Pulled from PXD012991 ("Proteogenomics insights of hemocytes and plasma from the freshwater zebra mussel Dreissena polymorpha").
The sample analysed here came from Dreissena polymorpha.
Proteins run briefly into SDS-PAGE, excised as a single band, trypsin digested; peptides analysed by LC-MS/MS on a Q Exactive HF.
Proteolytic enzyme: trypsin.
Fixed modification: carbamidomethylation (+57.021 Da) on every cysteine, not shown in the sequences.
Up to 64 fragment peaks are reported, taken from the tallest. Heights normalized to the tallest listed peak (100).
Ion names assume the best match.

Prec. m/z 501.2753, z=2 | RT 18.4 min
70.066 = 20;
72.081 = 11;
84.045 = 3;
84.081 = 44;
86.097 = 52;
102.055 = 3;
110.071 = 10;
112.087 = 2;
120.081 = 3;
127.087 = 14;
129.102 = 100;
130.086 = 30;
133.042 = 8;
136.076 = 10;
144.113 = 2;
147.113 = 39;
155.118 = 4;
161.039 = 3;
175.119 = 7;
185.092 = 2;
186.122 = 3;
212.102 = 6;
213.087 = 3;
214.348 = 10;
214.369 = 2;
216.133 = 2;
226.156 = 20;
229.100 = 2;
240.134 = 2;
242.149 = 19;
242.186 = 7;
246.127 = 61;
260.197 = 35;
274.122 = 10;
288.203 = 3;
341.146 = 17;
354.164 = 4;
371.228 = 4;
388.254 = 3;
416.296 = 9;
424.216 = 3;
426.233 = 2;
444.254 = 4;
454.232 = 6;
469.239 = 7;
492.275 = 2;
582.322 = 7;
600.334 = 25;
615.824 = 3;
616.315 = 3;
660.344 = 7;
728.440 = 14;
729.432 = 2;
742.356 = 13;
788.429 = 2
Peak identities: {"y1": 147.113, "y2": 260.197, "y5": 600.334, "b2": 274.122, "b6": 742.356, "y1-H2O": 129.102, "y1-NH3": 130.086, "y2-H2O": 242.186, "y3-H2O": 371.228, "y5-H2O": 582.322, "a1": 133.042, "a2": 246.127, "p-H2O(2+)": 492.275, "PN internal": 212.102, "KP internal": 226.156, "PNE internal": 341.146, "PNEI internal": 454.232, "KPNE internal": 469.239, "imm P": 70.066, "imm E-H2O": 84.045, "imm K-NH3": 84.081, "imm L/I": 86.097, "imm E": 102.055}
Peptide call: CIKPNEIK (prob. 0.95)
Formula: C43H76N12O13S | Monoisotopic mass: 1000.5376 Da | Precursor mass error: -1.5 ppm | Intensity explained: 75% | Cleavages seen: 4 of 7 | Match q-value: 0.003 | Observed mass: 1000.536 Da | Order taken from the database: C1-I2, P4-E6